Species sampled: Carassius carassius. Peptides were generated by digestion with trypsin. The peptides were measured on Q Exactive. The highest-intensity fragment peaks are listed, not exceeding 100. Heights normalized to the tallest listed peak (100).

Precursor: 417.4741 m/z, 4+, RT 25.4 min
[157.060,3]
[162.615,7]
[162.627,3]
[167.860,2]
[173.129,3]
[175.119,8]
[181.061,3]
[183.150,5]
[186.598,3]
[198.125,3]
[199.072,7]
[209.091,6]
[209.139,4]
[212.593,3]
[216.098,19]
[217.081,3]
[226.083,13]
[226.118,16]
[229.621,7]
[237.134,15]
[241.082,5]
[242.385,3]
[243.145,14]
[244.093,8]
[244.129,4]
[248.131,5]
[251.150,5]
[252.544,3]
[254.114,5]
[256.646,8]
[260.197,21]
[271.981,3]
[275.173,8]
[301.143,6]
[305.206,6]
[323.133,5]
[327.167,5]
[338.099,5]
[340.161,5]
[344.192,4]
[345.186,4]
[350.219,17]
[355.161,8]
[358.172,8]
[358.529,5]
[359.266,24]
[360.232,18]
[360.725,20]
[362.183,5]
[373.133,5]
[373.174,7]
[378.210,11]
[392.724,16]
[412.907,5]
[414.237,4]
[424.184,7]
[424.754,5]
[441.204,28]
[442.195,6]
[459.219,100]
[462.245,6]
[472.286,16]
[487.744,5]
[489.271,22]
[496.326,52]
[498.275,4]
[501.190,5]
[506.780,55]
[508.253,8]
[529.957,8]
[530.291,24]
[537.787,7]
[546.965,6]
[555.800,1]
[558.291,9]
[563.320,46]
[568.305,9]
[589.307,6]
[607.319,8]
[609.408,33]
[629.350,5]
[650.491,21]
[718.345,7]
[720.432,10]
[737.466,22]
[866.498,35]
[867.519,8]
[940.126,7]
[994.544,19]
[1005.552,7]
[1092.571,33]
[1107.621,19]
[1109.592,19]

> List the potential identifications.
NKDTVNEEQIHVLK
Probability correct: 0.99

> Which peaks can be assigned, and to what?
199.072  int(DT-H2O)
209.139  int(HV-CO)
216.098  int(NE-CO)
217.081  int(DT)
226.083  int(NE-H2O)
226.118  b2-NH3
237.134  int(HV)
243.145  b2
244.093  int(NE)
244.129  int(KD)
251.150  int(IH)
260.197  y2
305.206  y5²⁺
340.161  b3-H2O
350.219  int(IHV)
358.172  b3
359.266  y3
360.725  y6-NH3²⁺
373.133  int(NEE)
424.754  y7-H2O²⁺
441.204  b4-H2O
442.195  b4-NH3
459.219  b4
489.271  y8-H2O²⁺
496.326  y4
498.275  y8²⁺
501.190  int(NEEQ)
508.253  int(EQIH)
530.291  a5
558.291  b5
609.408  y5
720.432  y6-NH3
737.466  y6
866.498  y7
1092.571  y9-NH3
1109.592  y9

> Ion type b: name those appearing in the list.
b2, b3, b4 and b5.